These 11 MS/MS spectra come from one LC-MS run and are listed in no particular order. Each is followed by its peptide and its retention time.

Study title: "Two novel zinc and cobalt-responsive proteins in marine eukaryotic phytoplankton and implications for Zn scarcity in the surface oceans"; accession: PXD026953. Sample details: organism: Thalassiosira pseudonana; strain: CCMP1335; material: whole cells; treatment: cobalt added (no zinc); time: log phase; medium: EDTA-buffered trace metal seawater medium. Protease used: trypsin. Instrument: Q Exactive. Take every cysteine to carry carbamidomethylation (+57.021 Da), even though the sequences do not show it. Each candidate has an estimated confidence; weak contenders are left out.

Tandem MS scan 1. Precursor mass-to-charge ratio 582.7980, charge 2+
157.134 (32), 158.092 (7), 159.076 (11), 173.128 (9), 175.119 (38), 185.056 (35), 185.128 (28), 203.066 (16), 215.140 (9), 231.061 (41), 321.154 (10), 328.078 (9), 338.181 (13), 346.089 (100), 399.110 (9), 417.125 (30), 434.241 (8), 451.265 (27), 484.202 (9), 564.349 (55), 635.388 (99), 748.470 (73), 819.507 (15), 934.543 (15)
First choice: DDDALALLYR
Posterior probability: 0.99
Also possible: nothing close
Peak assignments: AL-CO internal = 157.13 | y1-NH3 = 158.09 | y1 = 175.12 | AL internal = 185.13 | a2 = 203.07 | b2 = 231.06 | y2-NH3 = 321.15 | b3-H2O = 328.08 | y2 = 338.18 | b3 = 346.09 | b4-H2O = 399.11 | b4 = 417.13 | y3-NH3 = 434.24 | y3 = 451.27 | y4 = 564.35 | y5 = 635.39 | y6 = 748.47 | y7 = 819.51 | y8 = 934.54
Eluted at 95.3 min

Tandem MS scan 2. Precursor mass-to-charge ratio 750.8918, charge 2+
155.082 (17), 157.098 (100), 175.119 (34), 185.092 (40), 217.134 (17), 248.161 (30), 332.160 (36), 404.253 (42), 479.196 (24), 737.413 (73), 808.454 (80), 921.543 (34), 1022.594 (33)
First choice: SPFM(+15.99)TLAGYIGVTK
Posterior probability: 0.99
Also possible: nothing close
Peak assignments: a2 = 157.10 | b2 = 185.09 | y2 = 248.16 | b3 = 332.16 | y4 = 404.25 | b4 = 479.20 | y7 = 737.41 | y8 = 808.45 | y9 = 921.54 | y10 = 1022.59
Eluted at 104.5 min

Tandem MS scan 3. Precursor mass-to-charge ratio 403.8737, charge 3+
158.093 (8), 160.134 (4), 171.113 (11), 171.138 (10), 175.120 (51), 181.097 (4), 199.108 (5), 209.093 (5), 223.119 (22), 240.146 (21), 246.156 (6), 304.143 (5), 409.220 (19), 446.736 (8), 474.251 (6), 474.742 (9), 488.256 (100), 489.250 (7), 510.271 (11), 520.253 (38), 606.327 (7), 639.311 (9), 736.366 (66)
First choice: GIM(+15.99)RPETYAR
Posterior probability: 0.99
Also possible: nothing close
Peak assignments: y1-NH3 = 158.09 | b2 = 171.11 | y1 = 175.12 | y2 = 246.16 | M(+15.99)R internal = 304.14 | y3 = 409.22 | y7++ = 446.74 | b4 = 474.25 | y8-CH4SO++ = 488.26 | y4 = 510.27 | y8++ = 520.25 | y5 = 639.31 | y6 = 736.37
Eluted at 30.5 min

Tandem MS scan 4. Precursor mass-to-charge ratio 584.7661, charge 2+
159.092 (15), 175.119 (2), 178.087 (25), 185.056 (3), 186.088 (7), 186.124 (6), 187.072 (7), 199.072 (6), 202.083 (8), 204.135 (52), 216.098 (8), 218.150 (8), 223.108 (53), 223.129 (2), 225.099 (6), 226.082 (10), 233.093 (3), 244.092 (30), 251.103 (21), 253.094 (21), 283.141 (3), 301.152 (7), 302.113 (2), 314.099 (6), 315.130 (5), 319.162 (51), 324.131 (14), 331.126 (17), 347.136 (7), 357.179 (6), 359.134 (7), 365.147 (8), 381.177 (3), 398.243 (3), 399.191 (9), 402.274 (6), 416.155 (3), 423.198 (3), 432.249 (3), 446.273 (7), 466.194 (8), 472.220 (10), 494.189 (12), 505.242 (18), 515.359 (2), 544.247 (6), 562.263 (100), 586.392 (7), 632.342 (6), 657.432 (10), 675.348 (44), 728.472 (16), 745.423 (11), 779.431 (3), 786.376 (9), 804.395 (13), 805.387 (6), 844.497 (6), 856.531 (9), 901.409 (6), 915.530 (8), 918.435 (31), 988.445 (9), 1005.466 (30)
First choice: YSNEIGWDGK
Posterior probability: 0.99
Also possible: nothing close
Peak assignments: imm W = 159.09 | y2-H2O = 186.12 | SN internal = 202.08 | y2 = 204.14 | NE-CO internal = 216.10 | a2 = 223.11 | NE-H2O internal = 226.08 | b2-H2O = 233.09 | NE internal = 244.09 | b2 = 251.10 | y3-H2O = 301.15 | WD internal = 302.11 | y3 = 319.16 | SNE internal = 331.13 | b3-H2O = 347.14 | NEI internal = 357.18 | GWD internal = 359.13 | b3 = 365.15 | GWDG internal = 416.16 | a4 = 466.19 | IGWD internal = 472.22 | b4 = 494.19 | y4 = 505.24 | y5-H2O = 544.25 | y5 = 562.26 | y6 = 675.35 | y7-H2O = 786.38 | y7 = 804.40 | y8-NH3 = 901.41 | y8 = 918.44 | y9-NH3 = 988.45 | y9 = 1005.47
Eluted at 56.2 min

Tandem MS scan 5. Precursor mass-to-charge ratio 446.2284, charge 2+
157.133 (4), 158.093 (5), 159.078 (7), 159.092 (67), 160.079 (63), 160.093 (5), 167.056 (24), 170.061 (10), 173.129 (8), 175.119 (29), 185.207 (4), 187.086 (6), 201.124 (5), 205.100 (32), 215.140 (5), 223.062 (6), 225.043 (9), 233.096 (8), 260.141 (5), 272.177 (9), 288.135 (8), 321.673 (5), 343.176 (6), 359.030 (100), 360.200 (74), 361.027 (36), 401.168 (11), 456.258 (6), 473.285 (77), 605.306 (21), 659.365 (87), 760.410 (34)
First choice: MTWLGQR
Posterior probability: 0.99
Also possible: nothing close
Peak assignments: y1-NH3 = 158.09 | imm W = 159.09 | y1 = 175.12 | a2 = 205.10 | b2 = 233.10 | TW-CO internal = 260.14 | TW internal = 288.14 | y5-NH3++ = 321.67 | y3-NH3 = 343.18 | y3 = 360.20 | b3-H2O = 401.17 | y4-NH3 = 456.26 | y4 = 473.29 | y5 = 659.37 | y6 = 760.41
Eluted at 64.5 min

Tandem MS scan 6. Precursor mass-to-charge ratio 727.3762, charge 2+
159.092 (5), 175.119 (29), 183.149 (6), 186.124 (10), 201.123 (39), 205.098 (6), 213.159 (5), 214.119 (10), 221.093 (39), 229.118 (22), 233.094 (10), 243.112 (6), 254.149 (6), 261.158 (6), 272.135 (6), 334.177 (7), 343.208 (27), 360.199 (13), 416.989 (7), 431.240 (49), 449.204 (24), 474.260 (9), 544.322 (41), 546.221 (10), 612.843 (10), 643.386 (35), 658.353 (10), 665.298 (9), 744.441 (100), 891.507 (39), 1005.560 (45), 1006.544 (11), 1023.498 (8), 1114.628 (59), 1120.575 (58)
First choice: YGLDNFTVIAANR
Posterior probability: 0.99
Also possible: nothing close
Peak assignments: y1 = 175.12 | TV internal = 201.12 | VI internal = 213.16 | b2 = 221.09 | LD internal = 229.12 | y2-NH3 = 272.14 | b3 = 334.18 | y3 = 360.20 | y4 = 431.24 | b4 = 449.20 | y5 = 544.32 | b5-NH3 = 546.22 | y6 = 643.39 | y7 = 744.44 | y8 = 891.51 | y9 = 1005.56 | y10 = 1120.58
Eluted at 90.5 min

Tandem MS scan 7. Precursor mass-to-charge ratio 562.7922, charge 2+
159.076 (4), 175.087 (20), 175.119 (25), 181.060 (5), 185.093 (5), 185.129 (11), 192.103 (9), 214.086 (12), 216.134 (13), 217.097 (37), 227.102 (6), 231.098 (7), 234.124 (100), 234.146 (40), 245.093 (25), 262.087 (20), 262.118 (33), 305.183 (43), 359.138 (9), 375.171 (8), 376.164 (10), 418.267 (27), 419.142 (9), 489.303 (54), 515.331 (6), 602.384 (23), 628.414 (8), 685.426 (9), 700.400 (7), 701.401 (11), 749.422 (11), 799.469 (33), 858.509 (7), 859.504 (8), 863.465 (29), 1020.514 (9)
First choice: NFNM(+15.99)IALASK
Posterior probability: 0.99
Also possible: nothing close
Peak assignments: AS internal = 159.08 | IA internal = 185.13 | y2-H2O = 216.13 | a2 = 234.12 | y2 = 234.15 | b2-NH3 = 245.09 | NM(+15.99) internal = 262.09 | b2 = 262.12 | y3 = 305.18 | b3-NH3 = 359.14 | NM(+15.99)I internal = 375.17 | b3 = 376.16 | y4 = 418.27 | y5 = 489.30 | y6 = 602.38 | y7-CH4SO = 685.43 | y7 = 749.42 | y8-CH4SO = 799.47 | y8 = 863.47
Eluted at 60.1 min

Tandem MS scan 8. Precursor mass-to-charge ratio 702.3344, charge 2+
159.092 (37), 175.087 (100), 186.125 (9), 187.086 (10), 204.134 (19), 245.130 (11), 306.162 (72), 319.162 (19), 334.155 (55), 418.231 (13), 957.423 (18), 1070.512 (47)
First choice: FWLNDFYVDGK
Posterior probability: 0.99
Also possible: nothing close
Peak assignments: imm W = 159.09 | y2-H2O = 186.13 | y2 = 204.13 | a2 = 306.16 | y3 = 319.16 | b2 = 334.16 | y4 = 418.23 | y8 = 957.42 | y9 = 1070.51
Eluted at 110.7 min

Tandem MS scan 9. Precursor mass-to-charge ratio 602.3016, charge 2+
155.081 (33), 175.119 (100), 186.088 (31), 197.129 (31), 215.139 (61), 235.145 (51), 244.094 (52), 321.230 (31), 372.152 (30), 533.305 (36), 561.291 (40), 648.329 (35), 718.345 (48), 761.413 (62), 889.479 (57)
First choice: GADAGAIDVTGTR
Posterior probability: 0.99
Also possible: nothing close
Peak assignments: y1 = 175.12 | b3 = 244.09 | b5 = 372.15 | y5 = 533.31 | y6 = 648.33 | y7 = 761.41 | y9 = 889.48
Eluted at 43.2 min

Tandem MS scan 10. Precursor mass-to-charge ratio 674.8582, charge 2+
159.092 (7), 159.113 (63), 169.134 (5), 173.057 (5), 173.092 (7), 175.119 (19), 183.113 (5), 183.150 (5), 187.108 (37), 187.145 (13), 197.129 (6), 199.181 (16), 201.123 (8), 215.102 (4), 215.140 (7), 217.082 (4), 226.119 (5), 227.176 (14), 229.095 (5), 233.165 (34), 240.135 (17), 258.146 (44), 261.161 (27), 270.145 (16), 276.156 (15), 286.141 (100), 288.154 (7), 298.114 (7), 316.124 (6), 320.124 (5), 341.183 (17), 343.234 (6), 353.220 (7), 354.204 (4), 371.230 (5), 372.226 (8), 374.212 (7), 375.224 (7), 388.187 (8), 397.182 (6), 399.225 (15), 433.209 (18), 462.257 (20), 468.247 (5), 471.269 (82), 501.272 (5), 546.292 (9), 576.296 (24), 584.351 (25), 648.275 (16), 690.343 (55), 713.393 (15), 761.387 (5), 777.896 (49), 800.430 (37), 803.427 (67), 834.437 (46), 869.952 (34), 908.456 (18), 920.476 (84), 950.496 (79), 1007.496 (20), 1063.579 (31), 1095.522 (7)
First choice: GDILFLNNSVEK
Posterior probability: 0.99
Also possible: nothing close
Peak assignments: b2 = 173.06 | a3 = 258.15 | y2 = 276.16 | b3 = 286.14 | NNS-H2O internal = 298.11 | NNS internal = 316.12 | a4 = 371.23 | y3 = 375.22 | b4 = 399.23 | y4 = 462.26 | b5 = 546.29 | y5 = 576.30 | y6 = 690.34 | y7 = 803.43 | y8 = 950.50 | y9 = 1063.58
Eluted at 86.5 min

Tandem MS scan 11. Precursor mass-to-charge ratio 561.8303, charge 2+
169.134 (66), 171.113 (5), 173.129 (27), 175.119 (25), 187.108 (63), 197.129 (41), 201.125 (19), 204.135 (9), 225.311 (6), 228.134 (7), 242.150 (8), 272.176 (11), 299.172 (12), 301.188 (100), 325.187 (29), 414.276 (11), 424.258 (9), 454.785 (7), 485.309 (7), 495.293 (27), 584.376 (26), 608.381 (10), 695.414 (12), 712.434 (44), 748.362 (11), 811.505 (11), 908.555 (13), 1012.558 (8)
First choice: DVPVQVALPGK
Posterior probability: 0.99
Also possible: nothing close
Peak assignments: VP-CO internal = 169.13 | VA internal = 171.11 | a2 = 187.11 | VP internal = 197.13 | y2 = 204.14 | VQ internal = 228.13 | QVA internal = 299.17 | y3 = 301.19 | PVQ internal = 325.19 | y4 = 414.28 | VPVQ internal = 424.26 | y9++ = 454.79 | y5 = 485.31 | PVQVA internal = 495.29 | y6 = 584.38 | PVQVAL internal = 608.38 | y7-NH3 = 695.41 | y7 = 712.43 | y8 = 811.51 | y9 = 908.56
Eluted at 66.5 min